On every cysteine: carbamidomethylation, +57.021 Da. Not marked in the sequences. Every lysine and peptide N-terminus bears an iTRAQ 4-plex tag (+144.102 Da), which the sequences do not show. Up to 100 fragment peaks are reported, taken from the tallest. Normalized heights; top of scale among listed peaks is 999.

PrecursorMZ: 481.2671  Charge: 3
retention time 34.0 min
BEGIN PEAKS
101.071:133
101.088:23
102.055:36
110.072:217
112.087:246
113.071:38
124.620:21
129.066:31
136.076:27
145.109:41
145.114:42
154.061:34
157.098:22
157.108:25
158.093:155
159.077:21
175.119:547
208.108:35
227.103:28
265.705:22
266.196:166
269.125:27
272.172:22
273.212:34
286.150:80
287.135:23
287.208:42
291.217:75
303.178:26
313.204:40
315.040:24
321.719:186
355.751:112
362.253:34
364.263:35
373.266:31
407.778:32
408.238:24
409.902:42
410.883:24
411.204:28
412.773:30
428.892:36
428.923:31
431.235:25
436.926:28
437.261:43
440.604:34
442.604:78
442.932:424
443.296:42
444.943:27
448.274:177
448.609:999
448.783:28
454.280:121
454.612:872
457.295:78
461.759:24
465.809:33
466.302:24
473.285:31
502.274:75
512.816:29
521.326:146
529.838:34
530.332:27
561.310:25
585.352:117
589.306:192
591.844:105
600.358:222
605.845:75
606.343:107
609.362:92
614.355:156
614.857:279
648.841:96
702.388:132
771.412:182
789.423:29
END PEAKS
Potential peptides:
- KRS(ph)ISAQQR 0.99
Intensity explained: 43%
Bond coverage: 7 of 8
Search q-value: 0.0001
Organism: Mus musculus
Residues the ladder does not order: K1-R2
Explained peaks:
imm. Q 101.071
imm. R-NH3 112.087
whole tag 145.109
y1-H2O+ 157.108
y1-NH3+ 158.093
y1+ 175.119
internal SAQ-H2O 269.125
y2-NH3+ 286.150
internal SAQ 287.135
b2++ 287.208
y2+ 303.178
b3-H3PO4++ 321.719
y3+ 431.235
precursor-H3PO4+++ 448.609
b6-H3PO4++ 457.295
b5-H2O++ 461.759
y4+ 502.274
b7-H3PO4++ 521.326
b7-H2O++ 561.310
b8-H3PO4++ 585.352
y5+ 589.306
y6+ 702.388
y7-H3PO4+ 771.412

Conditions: Sample organism: Mus musculus. Experimental condition: material: primary astrocytes; extract: singly phosphorylated peptides; fraction: 2. For digestion, trypsin was used. MS/MS acquired on Q Exactive.